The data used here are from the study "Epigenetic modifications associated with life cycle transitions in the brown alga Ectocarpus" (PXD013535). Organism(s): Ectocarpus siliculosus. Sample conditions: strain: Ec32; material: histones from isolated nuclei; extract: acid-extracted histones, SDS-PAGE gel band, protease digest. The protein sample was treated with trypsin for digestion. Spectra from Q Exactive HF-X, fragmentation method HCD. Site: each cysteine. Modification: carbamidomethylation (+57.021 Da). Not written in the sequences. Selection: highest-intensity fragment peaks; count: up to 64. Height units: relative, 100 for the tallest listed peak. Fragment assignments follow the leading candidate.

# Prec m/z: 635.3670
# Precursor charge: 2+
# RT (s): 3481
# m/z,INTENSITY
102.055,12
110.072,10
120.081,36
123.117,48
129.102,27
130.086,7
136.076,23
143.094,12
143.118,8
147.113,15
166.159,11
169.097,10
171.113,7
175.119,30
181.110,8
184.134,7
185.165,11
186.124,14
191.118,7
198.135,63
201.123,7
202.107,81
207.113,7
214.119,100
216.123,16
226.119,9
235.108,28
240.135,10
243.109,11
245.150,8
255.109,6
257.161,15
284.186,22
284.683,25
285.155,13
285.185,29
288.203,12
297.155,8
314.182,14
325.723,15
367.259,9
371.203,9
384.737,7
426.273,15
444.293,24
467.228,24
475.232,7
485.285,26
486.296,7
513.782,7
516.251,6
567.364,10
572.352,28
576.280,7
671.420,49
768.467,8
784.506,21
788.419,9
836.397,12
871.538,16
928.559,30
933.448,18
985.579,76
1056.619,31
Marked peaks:
175.119: y1
288.203: y2
444.293: y4
572.352: y5
671.420: y6
784.506: y7
871.538: y8
928.559: y9
985.579: y10
1056.619: y11
214.119: b3
285.155: b4
186.124: a3
257.161: a4
Possible peptides: {"GGVAGGSIVQGVLR": "confident"}
PTMs: none; Elemental formula: C54H96N18O17; Precursor error: -0.5 ppm; Explained intensity: 37%; Cleavages seen: 10 of 13; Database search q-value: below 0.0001; Protein match: protein-synthesizing GTPase (EIF2S3, D8LMY1); Location: 252-265